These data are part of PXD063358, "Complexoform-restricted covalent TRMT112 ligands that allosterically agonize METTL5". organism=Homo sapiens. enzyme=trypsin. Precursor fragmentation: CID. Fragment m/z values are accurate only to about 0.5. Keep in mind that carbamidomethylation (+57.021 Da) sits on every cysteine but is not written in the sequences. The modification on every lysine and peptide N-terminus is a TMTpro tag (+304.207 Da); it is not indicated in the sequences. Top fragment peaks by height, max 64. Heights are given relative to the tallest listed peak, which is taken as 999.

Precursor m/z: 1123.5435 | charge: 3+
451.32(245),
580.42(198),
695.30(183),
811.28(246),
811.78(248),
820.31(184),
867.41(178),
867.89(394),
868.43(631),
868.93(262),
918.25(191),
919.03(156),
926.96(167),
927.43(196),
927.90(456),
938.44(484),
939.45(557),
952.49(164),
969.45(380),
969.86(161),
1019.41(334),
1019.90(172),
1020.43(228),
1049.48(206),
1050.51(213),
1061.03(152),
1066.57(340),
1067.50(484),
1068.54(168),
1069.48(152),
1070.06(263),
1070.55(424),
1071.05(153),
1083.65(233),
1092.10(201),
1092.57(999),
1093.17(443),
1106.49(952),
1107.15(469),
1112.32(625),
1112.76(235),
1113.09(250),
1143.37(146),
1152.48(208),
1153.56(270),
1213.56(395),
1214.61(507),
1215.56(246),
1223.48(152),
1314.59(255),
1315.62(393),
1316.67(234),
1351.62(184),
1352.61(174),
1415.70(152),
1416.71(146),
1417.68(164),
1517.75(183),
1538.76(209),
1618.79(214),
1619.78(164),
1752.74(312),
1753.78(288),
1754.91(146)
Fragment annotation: y5+ (938.44), y7+ (1213.56), y6+ (1066.57), y8+ (1314.59), y1+ (451.32), b8+ (1152.48), y6-NH3+ (1049.48), y2+ (580.42), b15++ (927.43), b10+ (1351.62), b13++ (820.31), y3+ (695.30), b14-H2O++ (867.41), b10+ isotope (1352.61), b6+ (952.49), y9+ (1415.70), b9+ (1223.48), y9+ isotope (1416.71)
Likeliest peptide: EFGDQAEAAQDATLTTTTFQNEDEK (good)
Modified residues: only the fixed ones; Calculated monoisotopic mass: 3367.6189 Da; Matched intensity: 22%; Bonds covered: 14 of 24